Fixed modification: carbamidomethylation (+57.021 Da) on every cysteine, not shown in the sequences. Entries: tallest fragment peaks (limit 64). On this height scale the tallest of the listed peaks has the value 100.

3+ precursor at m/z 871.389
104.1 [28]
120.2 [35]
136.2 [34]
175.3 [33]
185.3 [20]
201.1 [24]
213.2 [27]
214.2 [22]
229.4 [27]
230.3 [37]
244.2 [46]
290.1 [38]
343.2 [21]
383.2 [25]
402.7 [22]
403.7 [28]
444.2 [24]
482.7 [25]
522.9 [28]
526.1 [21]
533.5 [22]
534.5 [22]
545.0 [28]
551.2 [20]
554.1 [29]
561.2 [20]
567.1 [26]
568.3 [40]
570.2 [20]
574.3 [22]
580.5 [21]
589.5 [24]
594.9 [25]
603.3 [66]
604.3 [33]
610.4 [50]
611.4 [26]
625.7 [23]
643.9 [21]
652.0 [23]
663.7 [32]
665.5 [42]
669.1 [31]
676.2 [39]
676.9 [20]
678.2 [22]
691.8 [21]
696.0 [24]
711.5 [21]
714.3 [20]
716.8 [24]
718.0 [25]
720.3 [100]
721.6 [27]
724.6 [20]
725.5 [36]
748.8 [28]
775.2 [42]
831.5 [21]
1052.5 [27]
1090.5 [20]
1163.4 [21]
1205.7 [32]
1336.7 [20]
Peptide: ELHDM[+15.9949]FVDMAMLVESQGEMIDR
Confidence: 70%
Other candidates: ELHDMFVDM[+15.9949]AMLVESQGEMIDR (prob. 25%)
Protein's organism: Mus musculus
Fragment ions, taking the likeliest candidate:
104.1 [28] = M immonium
120.2 [35] = F immonium
136.2 [34] = ?
175.3 [33] = y1+
185.3 [20] = ?
201.1 [24] = ?
213.2 [27] = ?
214.2 [22] = ?
229.4 [27] = ?
230.3 [37] = ?
244.2 [46] = ?
290.1 [38] = y2+
343.2 [21] = ?
383.2 [25] = ?
402.7 [22] = ?
403.7 [28] = ?
444.2 [24] = ?
482.7 [25] = ?
522.9 [28] = ?
526.1 [21] = ?
533.5 [22] = ?
534.5 [22] = ?
545.0 [28] = ?
551.2 [20] = ?
554.1 [29] = ?
561.2 [20] = ?
567.1 [26] = ?
568.3 [40] = ?
570.2 [20] = ?
574.3 [22] = ?
580.5 [21] = ?
589.5 [24] = ?
594.9 [25] = ?
603.3 [66] = b10++
604.3 [33] = ?
610.4 [50] = ?
611.4 [26] = ?
625.7 [23] = ?
643.9 [21] = ?
652.0 [23] = ?
663.7 [32] = y5+
665.5 [42] = ?
669.1 [31] = b11++
676.2 [39] = ?
676.9 [20] = ?
678.2 [22] = ?
691.8 [21] = ?
696.0 [24] = ?
711.5 [21] = ?
714.3 [20] = ?
716.8 [24] = ?
718.0 [25] = ?
720.3 [100] = y6+
721.6 [27] = ?
724.6 [20] = ?
725.5 [36] = b12++
748.8 [28] = ?
775.2 [42] = b13++
831.5 [21] = y7-NH3+
1052.5 [27] = ?
1090.5 [20] = ?
1163.4 [21] = ?
1205.7 [32] = b10+
1336.7 [20] = b11+

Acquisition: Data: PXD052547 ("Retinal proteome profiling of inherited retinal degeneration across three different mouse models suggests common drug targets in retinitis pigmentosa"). Source species: Mus musculus. Proteins were digested with trypsin. Which instrument and fragmentation? Orbitrap Fusion Lumos and HCD. Fragment m/z values are accurate only to about 0.5.